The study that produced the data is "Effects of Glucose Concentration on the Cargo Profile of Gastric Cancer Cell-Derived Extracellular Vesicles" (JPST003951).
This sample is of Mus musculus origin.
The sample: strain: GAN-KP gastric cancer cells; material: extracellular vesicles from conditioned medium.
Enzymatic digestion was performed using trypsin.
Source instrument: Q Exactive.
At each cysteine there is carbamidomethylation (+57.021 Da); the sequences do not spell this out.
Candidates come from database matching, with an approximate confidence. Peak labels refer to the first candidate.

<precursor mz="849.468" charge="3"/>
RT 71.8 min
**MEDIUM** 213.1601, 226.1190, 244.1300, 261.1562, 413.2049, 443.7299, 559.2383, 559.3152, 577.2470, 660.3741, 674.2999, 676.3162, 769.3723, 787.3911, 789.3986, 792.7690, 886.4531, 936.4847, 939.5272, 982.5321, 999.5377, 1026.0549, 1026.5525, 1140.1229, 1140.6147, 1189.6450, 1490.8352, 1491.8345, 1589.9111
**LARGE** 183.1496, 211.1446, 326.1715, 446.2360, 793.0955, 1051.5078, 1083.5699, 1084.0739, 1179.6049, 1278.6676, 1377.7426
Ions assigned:
ion	m/z
internal-IP-CO	183.1496
internal-IP	211.1446
internal-LV	213.1601
y2-NH3	244.1300
y2	261.1562
internal-PLD	326.1715
internal-PLDS	413.2049
y4	446.2360
y5	559.3152
y6	660.3741
y7	789.3986
y8	936.4847
y18++	982.5321
y19++	1026.0549
y19++ 13C	1026.5525
y9	1051.5078
y20++	1083.5699
y20++ 13C	1084.0739
y21++	1140.1229
y21++ 13C	1140.6147
y10	1179.6049
y11	1278.6676
y12	1377.7426
y13	1490.8352
y13 13C	1491.8345
y14	1589.9111
Call: GIPLDSSSSLVIVVKDFETIGQNK
Match confidence: 0.99
Next best: none close
PTMs: none | Elemental formula: C113H188N28O38 | Explained intensity: 79% | Bond coverage: 16 of 23 | Source protein: Myoferlin (Myof, Q69ZN7) | Organism: Mus musculus | Precursor neutral mass: 2545.382 Da | Order not shown by the fragments: G1-P3, S7-L10, G21-Q22, N23-K24